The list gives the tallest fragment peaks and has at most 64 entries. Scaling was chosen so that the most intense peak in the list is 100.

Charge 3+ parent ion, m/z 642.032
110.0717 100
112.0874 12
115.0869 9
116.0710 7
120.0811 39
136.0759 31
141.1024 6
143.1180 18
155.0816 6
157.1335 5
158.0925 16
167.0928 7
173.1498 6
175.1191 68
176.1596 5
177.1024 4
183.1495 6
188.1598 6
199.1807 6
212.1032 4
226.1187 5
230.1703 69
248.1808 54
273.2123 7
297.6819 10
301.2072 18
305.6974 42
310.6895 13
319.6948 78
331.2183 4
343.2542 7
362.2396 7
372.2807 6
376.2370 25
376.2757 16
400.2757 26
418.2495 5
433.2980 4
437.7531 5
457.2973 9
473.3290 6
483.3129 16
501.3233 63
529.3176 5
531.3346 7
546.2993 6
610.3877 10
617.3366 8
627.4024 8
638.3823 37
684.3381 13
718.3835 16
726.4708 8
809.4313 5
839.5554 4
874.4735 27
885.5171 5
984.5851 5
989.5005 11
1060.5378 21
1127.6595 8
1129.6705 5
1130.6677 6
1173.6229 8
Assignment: (+229.16)-AVTHLIADGVTASNLGR
P(correct): 0.99
Close rivals: -
Mods: a TMT 6/10/11-plex tag on the N-terminus
Theoretical neutral mass: 1923.0741 Da
Matched intensity: 62%
Bond coverage: 12 of 16
Explained peaks:
  175.1191 y_1
  546.2993 y_5
  617.3366 y_6
  718.3835 y_7
  874.4735 y_9
  989.5005 y_10
  1060.5378 y_11
  1173.6229 y_12
  301.2072 b_1
  400.2757 b_2
  501.3233 b_3
  638.3823 b_4
  319.6948 b_4++
  376.2370 b_5++
  158.0925 y_1-NH3
  483.3129 b_3-H2O
  310.6895 b_4-H2O++
  273.2123 a_1
  372.2807 a_2
  473.3290 a_3
  610.3877 a_4
  110.0717 Imm-H
  112.0874 Imm-R-NH3
  230.1703 cleaved tag
Likely co-fragmented peptide: (+229.16)-AVVGAVLVGDR/2 at m/z 642.90, with b_5 627.4024, b_6 726.4708, b_7 839.5554, y_9 885.5171, y_10 984.5851

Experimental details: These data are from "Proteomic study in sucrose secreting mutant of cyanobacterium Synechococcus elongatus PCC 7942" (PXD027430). The sample is from Synechococcus elongatus PCC 7942 = FACHB-805. Proteomic analysis of a Synechococcus elongatus PCC 7942 strain engineered for inducible sucrose secretion, to see how sucrose export changes the proteome. Samples were TMT-labelled and pooled, so the single run holds several conditions mixed together. Sample conditions: strain: PCC 7942. Digestion of the proteins employed trypsin. Tandem mass spectra were obtained on Q Exactive HF.